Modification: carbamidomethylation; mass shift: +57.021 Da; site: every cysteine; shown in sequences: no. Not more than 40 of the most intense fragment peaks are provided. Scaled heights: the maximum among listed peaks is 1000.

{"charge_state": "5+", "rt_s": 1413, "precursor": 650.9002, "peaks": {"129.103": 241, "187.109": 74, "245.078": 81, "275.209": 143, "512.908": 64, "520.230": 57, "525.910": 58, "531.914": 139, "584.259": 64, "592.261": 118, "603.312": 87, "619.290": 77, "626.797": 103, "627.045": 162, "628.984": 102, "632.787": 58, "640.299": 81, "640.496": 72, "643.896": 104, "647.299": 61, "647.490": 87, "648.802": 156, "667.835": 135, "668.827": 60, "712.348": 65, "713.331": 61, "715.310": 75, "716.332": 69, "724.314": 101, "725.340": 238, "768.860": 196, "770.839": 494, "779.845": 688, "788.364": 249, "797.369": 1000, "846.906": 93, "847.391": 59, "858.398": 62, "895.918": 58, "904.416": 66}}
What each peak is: y2 275.209, y10^2 603.312, y11^2 667.835, y12^2 725.340, y13^2 768.860, y13^3 512.908, y14^2 797.369, y14^3 531.914, y15^2 846.906, y16^2 904.416, b13^2 779.845, b13^3 520.230, y1-18 129.103, y3-17^2 187.109, y12-18^2 716.332, y14-18^2 788.364, b10-18^2 592.261, b11-18^2 648.802, b12-18^2 713.331, b13-18^2 770.839, prec-18^5 647.299, prec-17^5 647.490, int. ED 245.078, int. PEIED 584.259
Peptide call: EEKESEDKPEIEDVGSDEEEEKKDGDKK
Estimated confidence: very likely
Modified residues: none
Chemical formula: C132H212N34O61
Calculated mass: 3249.4532 Da
Share of listed intensity explained: 78%
Backbone bonds with an ion: 8 of 27
Source protein: Heat shock protein HSP 90-alpha (HSP90AA1, P07900)
Position in protein: 248-275
Taxon: Homo sapiens
Observed mass: 3249.465 Da
Order not fixed by the main ion series: E1-E12, E19-D26

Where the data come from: Material from Homo sapiens was analysed. Enzyme used for proteolysis: trypsin. The method of fragmentation was HCD.